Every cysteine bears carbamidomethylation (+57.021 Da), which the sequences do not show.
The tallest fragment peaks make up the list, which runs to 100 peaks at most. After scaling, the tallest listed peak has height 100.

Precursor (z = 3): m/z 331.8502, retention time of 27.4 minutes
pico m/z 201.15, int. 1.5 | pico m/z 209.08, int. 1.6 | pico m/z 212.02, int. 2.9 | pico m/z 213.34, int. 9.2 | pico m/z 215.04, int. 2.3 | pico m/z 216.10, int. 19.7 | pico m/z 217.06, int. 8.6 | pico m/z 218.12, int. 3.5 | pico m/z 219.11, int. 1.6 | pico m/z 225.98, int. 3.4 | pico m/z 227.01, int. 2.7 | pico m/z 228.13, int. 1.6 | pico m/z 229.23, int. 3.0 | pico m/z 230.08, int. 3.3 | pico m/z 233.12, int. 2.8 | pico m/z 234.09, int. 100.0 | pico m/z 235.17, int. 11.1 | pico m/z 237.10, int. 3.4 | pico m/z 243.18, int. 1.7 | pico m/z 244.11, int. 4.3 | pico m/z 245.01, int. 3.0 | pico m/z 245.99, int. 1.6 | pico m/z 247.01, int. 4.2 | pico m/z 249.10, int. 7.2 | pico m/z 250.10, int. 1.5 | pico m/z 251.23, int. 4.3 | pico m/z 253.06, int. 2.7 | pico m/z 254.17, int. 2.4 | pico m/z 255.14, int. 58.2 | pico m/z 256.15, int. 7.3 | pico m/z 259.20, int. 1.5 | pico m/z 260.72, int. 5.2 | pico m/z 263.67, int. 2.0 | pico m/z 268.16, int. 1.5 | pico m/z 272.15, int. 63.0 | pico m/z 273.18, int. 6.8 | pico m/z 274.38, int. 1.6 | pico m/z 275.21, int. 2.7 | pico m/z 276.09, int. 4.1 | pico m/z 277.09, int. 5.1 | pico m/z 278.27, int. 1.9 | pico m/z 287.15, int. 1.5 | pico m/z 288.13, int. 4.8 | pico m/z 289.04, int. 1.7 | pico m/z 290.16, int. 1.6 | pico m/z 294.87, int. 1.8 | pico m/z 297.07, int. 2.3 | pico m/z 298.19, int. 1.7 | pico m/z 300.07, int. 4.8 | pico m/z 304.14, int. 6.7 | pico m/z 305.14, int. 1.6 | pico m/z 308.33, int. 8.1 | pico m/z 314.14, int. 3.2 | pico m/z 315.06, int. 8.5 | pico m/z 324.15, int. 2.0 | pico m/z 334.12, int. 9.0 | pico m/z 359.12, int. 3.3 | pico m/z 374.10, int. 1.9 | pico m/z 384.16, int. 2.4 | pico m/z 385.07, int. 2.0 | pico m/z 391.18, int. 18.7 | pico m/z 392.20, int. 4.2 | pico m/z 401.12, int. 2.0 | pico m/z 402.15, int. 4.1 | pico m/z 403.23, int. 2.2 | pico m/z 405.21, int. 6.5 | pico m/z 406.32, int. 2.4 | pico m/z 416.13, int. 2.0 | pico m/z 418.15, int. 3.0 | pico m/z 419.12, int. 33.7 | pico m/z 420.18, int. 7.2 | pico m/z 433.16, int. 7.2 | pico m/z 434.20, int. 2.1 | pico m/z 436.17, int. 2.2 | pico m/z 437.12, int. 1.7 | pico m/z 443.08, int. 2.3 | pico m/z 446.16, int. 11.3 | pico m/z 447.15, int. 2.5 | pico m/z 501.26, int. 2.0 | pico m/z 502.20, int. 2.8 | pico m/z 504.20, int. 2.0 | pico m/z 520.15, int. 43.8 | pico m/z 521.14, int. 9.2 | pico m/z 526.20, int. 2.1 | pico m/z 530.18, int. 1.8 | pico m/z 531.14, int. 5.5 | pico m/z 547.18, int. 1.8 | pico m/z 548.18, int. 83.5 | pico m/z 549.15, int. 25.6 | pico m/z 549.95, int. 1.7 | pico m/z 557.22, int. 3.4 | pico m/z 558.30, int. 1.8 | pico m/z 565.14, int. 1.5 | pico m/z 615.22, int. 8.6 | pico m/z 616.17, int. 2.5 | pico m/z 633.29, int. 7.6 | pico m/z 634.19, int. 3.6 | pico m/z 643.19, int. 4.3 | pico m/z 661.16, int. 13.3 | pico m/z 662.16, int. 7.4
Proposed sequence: DRFELVSK
Estimated confidence: 90%
PTMs: none
Calculated mass: 992.5291 Da
Mass error: -0.3 ppm
Share of listed intensity explained: 50%
Protein match: UvrABC system protein B (uvrB, P37954)
Observed mass: 992.529 Da
Stretches of unproven order: D1-R2, S7-K8
Fragment matches: 234.09 [y2], 548.18 [b4], 272.15 [b2], 419.12 [b3], 549.15 [b4 M+1], 216.10 [y2-H2O], 391.18 [a3], 661.16 [b5], 446.16 [y4], 315.06 [y3-H2O], 662.16 [b5 M+1], 420.18 [b3 M+1], 244.11 [a2], 447.15 [y4 M+1]

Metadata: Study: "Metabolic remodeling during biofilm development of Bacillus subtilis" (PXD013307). The sample was obtained from Bacillus subtilis subsp. subtilis NCIB 3610 = ATCC 6051 = DSM 10. Experimental condition: strain: NCIB 3610; material: pellicle biofilm cells; time: 28 h. enzyme=trypsin. The fragmentation method was HCD. Fragment tolerance: 0.5 m/z.